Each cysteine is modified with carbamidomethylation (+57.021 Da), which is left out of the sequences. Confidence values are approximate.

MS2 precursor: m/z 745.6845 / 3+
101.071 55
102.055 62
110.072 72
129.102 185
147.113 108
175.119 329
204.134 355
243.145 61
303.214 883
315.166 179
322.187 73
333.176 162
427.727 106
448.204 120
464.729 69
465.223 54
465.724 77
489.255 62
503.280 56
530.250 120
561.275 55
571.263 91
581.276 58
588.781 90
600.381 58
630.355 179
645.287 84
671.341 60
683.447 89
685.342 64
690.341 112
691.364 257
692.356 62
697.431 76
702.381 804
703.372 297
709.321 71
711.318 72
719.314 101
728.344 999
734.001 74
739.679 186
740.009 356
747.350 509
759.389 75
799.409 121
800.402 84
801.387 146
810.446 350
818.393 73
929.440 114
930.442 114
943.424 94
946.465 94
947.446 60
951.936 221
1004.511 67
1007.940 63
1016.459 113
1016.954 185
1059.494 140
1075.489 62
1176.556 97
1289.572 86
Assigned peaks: y1+ +K (147.113), y2+ +G (204.134), y3+ +E (333.176), y4+ +D (448.204), y6+ +NK (690.341), y7+ +Q (818.393), y8+ +Q (946.465), y9+ +E (1075.489), y10+ +T (1176.556), y10++ (588.781), b5+ (671.341), b6+ +Q (799.409), b7+ +M (930.442), b7++ (465.724), b8+ +E (1059.494), b8++ (530.250), b10+ +TE (1289.572), b10++ (645.287), b11++ +Q (709.321), b15++ (951.936), b16++ +E (1016.459), y1-H2O+ (129.102), y3-H2O+ (315.166), y7-H2O+ (800.402), y7-NH3+ (801.387), y8-NH3+ (929.440), y8-H2O++ (464.729), y8-NH3++ (465.223), b15-NH3++ (943.424), b16-NH3++ (1007.940), precursor-H2O+++ (739.679), precursor-NH3+++ (740.009), immonium Q (101.071), immonium E (102.055), b16++ iso1 (1016.954)
Best match: RKQEEQMETEQQNKDEGK [secure]
Molecular formula: C88H147N29O37S
Monoisotopic mass: 2234.0233 Da
Error: +3.7 ppm
Intensity explained: 42%
Cleavages seen: 12 of 17
Protein match: PC4 and SFRS1-interacting protein (PSIP1, O75475)
Residues: 316-333
Taxon: Homo sapiens
Neutral mass: 2234.032 Da
Residues the ladder does not order: R1-E5, N13-K14

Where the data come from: Biological source: Homo sapiens. Sample conditions: material: cell line; strain: SNU119. Proteolytic enzyme: trypsin. Fragmentation | HCD.